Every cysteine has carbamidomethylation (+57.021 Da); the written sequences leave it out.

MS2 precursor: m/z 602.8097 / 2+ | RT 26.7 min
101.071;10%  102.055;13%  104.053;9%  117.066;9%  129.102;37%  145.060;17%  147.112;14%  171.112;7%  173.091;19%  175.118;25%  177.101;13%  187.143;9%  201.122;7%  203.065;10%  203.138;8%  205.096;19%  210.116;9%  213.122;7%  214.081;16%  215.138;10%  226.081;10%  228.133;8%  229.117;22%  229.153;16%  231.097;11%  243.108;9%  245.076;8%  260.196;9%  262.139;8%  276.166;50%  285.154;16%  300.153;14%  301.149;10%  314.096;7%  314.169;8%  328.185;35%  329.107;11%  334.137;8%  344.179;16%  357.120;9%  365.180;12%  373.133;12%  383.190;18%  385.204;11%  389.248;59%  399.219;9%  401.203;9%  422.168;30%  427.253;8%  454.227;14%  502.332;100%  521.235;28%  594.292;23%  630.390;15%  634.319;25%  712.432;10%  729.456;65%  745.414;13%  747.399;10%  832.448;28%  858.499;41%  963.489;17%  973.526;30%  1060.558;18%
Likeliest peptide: GSSDEQVLITR
Match probability: 0.99
Explained intensity: 48%; Bond coverage: 8 of 10; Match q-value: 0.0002; Protein match: F-actin-capping protein subunit alpha (LOC116307558, A0A6P8JA57); Measured neutral mass: 1203.605 Da; Specificity: one end was not made by the enzyme
Marked peaks: 101.071 [immonium Q]; 102.055 [immonium E]; 117.066 [a2]; 145.060 [b2]; 175.118 [y1]; 187.143 [int IT-CO]; 203.065 [int SD]; 214.081 [b3-H2O]; 215.138 [int IT]; 228.133 [int QV]; 245.076 [int DE]; 276.166 [y2]; 329.107 [b4-H2O]; 373.133 [int DEQ]; 389.248 [y3]; 502.332 [y4]; 594.292 [p-NH3 2+]; 712.432 [y6-NH3]; 729.456 [y6]; 858.499 [y7]; 973.526 [y8]; 1060.558 [y9]

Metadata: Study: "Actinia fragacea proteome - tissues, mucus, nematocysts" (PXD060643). Sample organism: Actinia fragacea. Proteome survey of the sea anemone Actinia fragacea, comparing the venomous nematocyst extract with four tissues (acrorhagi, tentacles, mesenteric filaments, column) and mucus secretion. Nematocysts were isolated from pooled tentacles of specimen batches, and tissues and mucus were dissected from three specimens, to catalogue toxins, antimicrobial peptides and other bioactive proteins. Conditions of this sample: extract: SDT buffer protein extract, trypsin digest. Proteins were digested with trypsin. Instrument: Q Exactive HF, HCD.